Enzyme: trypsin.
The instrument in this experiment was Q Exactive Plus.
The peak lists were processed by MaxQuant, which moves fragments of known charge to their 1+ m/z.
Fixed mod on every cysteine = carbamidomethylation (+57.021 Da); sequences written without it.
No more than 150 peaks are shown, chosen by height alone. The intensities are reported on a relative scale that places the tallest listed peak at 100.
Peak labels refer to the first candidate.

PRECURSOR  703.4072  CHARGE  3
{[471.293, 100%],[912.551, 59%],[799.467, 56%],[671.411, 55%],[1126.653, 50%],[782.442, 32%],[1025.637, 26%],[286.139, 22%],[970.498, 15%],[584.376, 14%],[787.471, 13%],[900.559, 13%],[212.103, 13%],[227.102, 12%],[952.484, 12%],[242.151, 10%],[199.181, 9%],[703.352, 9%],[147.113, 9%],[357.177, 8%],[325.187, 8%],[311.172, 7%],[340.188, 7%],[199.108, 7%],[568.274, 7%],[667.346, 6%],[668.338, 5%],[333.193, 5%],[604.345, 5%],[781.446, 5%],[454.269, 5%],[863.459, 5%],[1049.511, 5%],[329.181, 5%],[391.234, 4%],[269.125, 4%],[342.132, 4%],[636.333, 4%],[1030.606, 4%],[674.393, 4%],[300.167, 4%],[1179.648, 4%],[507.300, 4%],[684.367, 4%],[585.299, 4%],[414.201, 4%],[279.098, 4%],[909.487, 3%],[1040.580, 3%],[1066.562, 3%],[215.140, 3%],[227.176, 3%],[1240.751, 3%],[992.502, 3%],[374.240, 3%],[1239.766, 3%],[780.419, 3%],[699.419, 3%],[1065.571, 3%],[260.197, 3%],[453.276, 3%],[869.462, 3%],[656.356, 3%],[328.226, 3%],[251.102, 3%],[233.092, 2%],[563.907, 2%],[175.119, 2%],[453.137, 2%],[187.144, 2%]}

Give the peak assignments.
147.113 -> y1, 260.197 -> y2, 374.240 -> y3, 471.293 -> y4, 584.376 -> y5, 671.411 -> y6, 799.467 -> y7, 912.551 -> y8, 1025.637 -> y9, 1239.766 -> y11, 286.139 -> b3, 357.177 -> b4, 414.201 -> b5, 585.299 -> b6, 684.367 -> b7, 970.498 -> b10, 454.269 -> y4-NH3, 782.442 -> y7-NH3, 391.234 -> y7-H2O^2+, 568.274 -> b6-NH3, 667.346 -> b7-NH3, 952.484 -> b10-H2O, 1065.571 -> b11-H2O, 1066.562 -> b11-NH3, 1179.648 -> b12-NH3, 329.181 -> a4, 187.144 -> internal TL-CO, 199.181 -> internal LL-CO, 212.103 -> internal PN, 215.140 -> internal TL, 227.176 -> internal LL, 242.151 -> internal LQ, 300.167 -> internal AGK(carb), 325.187 -> internal LPN

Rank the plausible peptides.
GDLAGK(carb)VGQTLLLQSLPNLK, probability 0.90

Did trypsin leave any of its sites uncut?
Zero.

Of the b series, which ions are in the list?
b3, b4, b5, b6, b7 and b10.

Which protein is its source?
Cytosol aminopeptidase (pepA, O68822), residues 50 to 69.